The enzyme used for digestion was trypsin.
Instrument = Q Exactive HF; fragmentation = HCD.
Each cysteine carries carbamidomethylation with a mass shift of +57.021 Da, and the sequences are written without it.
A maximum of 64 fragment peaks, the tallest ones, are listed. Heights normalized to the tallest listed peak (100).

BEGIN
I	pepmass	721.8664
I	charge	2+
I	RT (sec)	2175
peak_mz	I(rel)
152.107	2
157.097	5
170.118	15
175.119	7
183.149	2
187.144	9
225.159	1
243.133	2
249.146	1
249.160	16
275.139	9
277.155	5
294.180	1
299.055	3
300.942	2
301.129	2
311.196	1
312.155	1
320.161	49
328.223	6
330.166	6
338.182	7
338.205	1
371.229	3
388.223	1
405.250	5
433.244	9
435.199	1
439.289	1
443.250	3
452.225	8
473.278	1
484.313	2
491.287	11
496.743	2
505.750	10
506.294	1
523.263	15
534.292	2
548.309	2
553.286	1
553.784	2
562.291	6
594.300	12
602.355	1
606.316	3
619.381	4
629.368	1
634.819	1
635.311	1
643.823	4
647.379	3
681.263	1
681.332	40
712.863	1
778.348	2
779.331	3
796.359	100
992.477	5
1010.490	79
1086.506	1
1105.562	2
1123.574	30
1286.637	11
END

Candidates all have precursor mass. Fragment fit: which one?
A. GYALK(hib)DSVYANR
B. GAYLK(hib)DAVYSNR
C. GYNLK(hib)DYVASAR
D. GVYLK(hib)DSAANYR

Candidate D: GVYLK(hib)DSAANYR. How many b and y ions does each candidate match? 3 for A, 2 for B, 2 for C and 19 for D.

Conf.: high
Peak identities: 157.10 b2, 175.12 y1, 249.16 int YL-28, 277.16 int YL, 320.16 b3, 328.22 int LK(hib), 330.17 int K(hib)D, 338.18 y2, 405.25 a4, 433.24 b4, 435.20 y3-17, 443.25 int LK(hib)D, 452.23 y3, 491.29 int YLK(hib), 496.74 y8-18^2, 505.75 y8^2, 523.26 y4, 553.29 b10^2, 562.29 y9^2, 594.30 y5, 606.32 int YLK(hib)D, 619.38 a5, 629.37 b5-18, 635.31 y10-17^2, 643.82 y10^2, 647.38 b5, 681.33 y6, 712.86 parent-18^2, 778.35 y7-18, 779.33 y7-17, 796.36 y7, 992.48 y8-18, 1010.49 y8, 1105.56 b10, 1123.57 y9, 1286.64 y10